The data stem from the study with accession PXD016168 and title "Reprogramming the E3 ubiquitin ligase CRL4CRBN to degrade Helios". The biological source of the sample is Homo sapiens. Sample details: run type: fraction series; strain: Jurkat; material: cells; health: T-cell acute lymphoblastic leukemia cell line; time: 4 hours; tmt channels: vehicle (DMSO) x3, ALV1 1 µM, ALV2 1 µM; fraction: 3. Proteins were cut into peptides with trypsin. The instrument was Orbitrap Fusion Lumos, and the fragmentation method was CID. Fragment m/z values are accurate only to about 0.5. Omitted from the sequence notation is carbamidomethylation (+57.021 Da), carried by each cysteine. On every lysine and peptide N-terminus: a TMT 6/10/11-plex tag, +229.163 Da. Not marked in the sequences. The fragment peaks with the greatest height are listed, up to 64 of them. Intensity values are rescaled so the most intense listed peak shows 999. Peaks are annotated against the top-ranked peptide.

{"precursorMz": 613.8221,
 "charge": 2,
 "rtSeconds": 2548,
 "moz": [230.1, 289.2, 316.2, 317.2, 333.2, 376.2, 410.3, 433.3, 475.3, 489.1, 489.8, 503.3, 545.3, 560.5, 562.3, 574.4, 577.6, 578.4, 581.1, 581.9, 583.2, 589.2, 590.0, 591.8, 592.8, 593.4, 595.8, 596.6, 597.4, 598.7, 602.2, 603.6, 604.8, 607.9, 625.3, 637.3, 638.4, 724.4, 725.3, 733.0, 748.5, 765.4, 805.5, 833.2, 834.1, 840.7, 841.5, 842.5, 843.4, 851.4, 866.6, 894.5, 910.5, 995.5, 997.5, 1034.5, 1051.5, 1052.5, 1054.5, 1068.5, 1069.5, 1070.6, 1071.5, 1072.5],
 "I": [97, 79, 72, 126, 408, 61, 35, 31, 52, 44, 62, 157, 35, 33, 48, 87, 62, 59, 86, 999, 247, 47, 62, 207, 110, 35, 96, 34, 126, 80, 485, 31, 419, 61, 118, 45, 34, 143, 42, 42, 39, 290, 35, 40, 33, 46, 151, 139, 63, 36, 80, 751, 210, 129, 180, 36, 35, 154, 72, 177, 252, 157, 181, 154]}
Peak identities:
333.2  y3
625.3  y5
724.4  y6
910.5  y7
317.2  b1
503.3  b2
602.2  b3
765.4  b4
894.5  b5
995.5  b6
1052.5  b7
316.2  y3-NH3
1034.5  b7-H2O
289.2  a1
475.3  a2
574.4  a3
604.8  parent-H2O++
725.3  y6 isotope
Rank 1: SWVYETGR - 0.99
Mods: only the fixed ones; Chemical formula: C53[13C]4H84N13[15N]O16; Explained intensity: 44%; Cleavages seen: 7 of 7; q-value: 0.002; Source protein: Zinc finger CCCH domain-containing protein 14 (ZC3H14, Q6PJT7); Residues: 252-259; Peptide ends: one end was not made by the enzyme